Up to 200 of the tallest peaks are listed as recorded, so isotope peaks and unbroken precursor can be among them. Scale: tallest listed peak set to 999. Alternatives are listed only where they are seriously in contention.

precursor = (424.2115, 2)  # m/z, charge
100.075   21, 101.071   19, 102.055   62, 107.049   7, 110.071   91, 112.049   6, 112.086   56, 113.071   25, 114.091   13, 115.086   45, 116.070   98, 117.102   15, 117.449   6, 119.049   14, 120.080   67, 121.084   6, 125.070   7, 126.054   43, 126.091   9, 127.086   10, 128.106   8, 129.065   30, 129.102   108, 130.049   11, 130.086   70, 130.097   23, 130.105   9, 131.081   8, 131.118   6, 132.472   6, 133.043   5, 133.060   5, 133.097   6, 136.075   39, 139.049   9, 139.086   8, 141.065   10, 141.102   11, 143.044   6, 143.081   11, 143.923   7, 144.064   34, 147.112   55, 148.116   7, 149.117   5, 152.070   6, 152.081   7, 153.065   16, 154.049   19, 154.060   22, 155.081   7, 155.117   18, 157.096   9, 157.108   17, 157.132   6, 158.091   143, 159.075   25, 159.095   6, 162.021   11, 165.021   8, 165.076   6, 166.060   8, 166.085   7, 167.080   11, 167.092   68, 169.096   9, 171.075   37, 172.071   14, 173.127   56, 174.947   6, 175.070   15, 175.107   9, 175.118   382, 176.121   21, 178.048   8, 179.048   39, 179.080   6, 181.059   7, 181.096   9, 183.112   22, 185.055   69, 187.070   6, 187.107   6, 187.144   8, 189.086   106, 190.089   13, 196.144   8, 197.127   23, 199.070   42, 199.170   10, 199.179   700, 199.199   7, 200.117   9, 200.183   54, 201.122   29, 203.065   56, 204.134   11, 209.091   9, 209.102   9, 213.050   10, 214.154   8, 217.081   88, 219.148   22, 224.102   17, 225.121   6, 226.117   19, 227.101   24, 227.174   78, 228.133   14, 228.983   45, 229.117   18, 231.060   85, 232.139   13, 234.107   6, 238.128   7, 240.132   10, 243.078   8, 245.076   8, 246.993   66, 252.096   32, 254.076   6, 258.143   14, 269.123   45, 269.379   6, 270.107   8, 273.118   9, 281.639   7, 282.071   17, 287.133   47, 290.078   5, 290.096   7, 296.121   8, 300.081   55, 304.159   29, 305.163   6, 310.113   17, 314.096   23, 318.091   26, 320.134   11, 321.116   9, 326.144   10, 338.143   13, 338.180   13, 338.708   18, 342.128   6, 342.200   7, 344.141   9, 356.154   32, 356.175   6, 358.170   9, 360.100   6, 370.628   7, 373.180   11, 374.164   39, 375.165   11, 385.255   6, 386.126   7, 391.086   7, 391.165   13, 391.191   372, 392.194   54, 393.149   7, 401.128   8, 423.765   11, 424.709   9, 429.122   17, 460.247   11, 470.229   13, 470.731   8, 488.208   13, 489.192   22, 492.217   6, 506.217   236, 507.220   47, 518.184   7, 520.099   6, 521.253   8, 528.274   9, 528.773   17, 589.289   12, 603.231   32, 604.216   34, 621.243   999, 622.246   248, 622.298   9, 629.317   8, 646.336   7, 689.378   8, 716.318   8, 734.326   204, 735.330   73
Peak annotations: 175.12: y1; 304.16: y2; 391.19: y3; 506.22: y4; 621.24: y5; 734.33: y6; 227.17: b2; 342.20: b3; 157.11: y1-H2O; 158.09: y1-NH3; 287.13: y2-NH3; 373.18: y3-H2O; 374.16: y3-NH3; 488.21: y4-H2O; 489.19: y4-NH3; 603.23: y5-H2O; 604.22: y5-NH3; 716.32: y6-H2O; 199.18: a2; 175.07: int. DS-CO; 185.06: int. DS-H2O; 189.09: int. SE-CO; 199.07: int. SE-H2O; 201.12: int. ID-CO; 203.07: int. DS; 217.08: int. SE; 229.12: int. ID; 231.06: int. DD; 300.08: int. DDS-H2O; 318.09: int. DDS; 344.14: int. IDD; 102.06: imm. E; 112.09: imm. R-NH3; 159.10: y1-NH3 M+1; 176.12: y1 M+1; 190.09: int. SE-CO M+1; 200.18: a2 M+1; 305.16: y2 M+1; 375.17: y3-NH3 M+1; 392.19: y3 M+1; 507.22: y4 M+1; 622.25: y5 M+1; 735.33: y6 M+1
Best match: LIDDSER (very strong)
Theoretical neutral mass: 846.4083 Da; Share of listed intensity explained: 66%; Backbone bonds with an ion: 6 of 6; Measured neutral mass: 846.408 Da; Order not shown by the fragments: none

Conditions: In terms of species, the sample is from Brugia malayi. Sample conditions: material: microfilariae; time: microfilariae; treatment: PNGase F deglycosylation in 18O water; extract: total tryptic peptides (no enrichment). Proteolysis: trypsin. Run on Q Exactive, fragmented with HCD.